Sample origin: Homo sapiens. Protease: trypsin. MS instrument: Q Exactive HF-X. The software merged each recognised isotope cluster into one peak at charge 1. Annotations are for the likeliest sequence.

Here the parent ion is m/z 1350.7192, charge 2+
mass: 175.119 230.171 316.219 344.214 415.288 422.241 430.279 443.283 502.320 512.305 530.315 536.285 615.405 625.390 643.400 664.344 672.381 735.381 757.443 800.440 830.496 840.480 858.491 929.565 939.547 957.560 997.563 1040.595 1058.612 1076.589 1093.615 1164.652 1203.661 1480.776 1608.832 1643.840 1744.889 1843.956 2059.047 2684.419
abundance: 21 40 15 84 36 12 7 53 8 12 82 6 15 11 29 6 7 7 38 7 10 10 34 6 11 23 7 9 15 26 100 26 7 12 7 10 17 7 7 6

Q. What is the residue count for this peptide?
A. It contains 22 residues.

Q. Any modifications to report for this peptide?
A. Yes; a TMT 6/10/11-plex tag on the N-terminus.

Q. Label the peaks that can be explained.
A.
ion	m/z
y1	175.119
tag ion	230.171
a1	316.219
b1	344.214
a2	415.288
internal PPVQ	422.241
y4	430.279
b2	443.283
a3	502.320
b3-H2O	512.305
b3	530.315
internal PPVQN	536.285
a4	615.405
b4-H2O	625.390
b4	643.400
internal PPVQNQ	664.344
y6	672.381
b5	757.443
y7	800.440
a6	830.496
b6-H2O	840.480
b6	858.491
a7	929.565
b7-H2O	939.547
b7	957.560
b8-H2O	1040.595
b8	1058.612
y10-NH3	1076.589
y10	1093.615
y11	1164.652
b9-H2O	1203.661

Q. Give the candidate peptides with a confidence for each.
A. [TMT6plex]-NVSINTVTYEWAPPVQNQALAR
Certainty: 0.99

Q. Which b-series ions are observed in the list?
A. b1, b2, b3, b4, b5, b6, b7 and b8.